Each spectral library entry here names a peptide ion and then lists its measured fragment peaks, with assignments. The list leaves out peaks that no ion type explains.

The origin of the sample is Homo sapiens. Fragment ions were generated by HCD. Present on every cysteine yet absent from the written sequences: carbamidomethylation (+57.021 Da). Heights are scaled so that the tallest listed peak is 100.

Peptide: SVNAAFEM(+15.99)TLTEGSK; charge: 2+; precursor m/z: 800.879
120.081 <10> <Imm-F>
129.102 <8> <y1-H2O>
147.112 <8> <y1>
158.092 <14> <NA-CO internal>
159.112 <51> <a2>
186.087 <35> <NA internal>
187.107 <28> <b2>
231.096 <8> <TE internal>
257.124 <28> <NAA internal>
291.166 <23> <y3>
301.150 <55> <b3>
344.192 <8> <a4>
354.176 <15> <b4-H2O>
372.187 <37> <b4>
420.208 <19> <y4>
425.212 <20> <b5-H2O>
426.198 <9> <b5-NH3>
443.223 <13> <b5>
521.256 <35> <y5>
634.343 <12> <y6>
735.386 <22> <y7>
818.420 <12> <y8-CH4SO>
882.421 <27> <y8>
947.464 <24> <y9-CH4SO>
993.447 <10> <y9-H2O>
1011.463 <53> <y9>
1094.532 <43> <y10-CH4SO>
1140.531 <7> <y10-H2O>
1158.531 <100> <y10>
1165.569 <21> <y11-CH4SO>
1229.569 <53> <y11>
1236.608 <9> <y12-CH4SO>
1300.609 <18> <y12>
1414.642 <14> <y13>
Posterior probability: 99%

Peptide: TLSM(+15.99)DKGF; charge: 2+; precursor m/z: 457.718
120.080 <3> <Imm-F>
166.086 <4> <y1>
187.144 <100> <a2>
197.130 <2> <b2-H2O>
201.124 <2> <LS internal>
215.139 <15> <b2>
223.109 <3> <y2>
235.075 <5> <SM(+15.99) internal>
244.129 <8> <DK internal>
318.652 <3> <y6-CH4SO++>
350.101 <5> <SM(+15.99)D internal>
350.650 <4> <y6++>
351.203 <5> <y3>
391.167 <2> <M(+15.99)DK internal>
398.192 <2> <y7-H2O++>
407.200 <3> <y7++>
448.717 <3> <prec-H2O++>
466.230 <7> <y4>
478.195 <4> <SM(+15.99)DK internal>
613.266 <4> <y5>
636.298 <12> <y6-CH4SO>
700.297 <44> <y6>
813.380 <4> <y7>
Posterior probability: 99%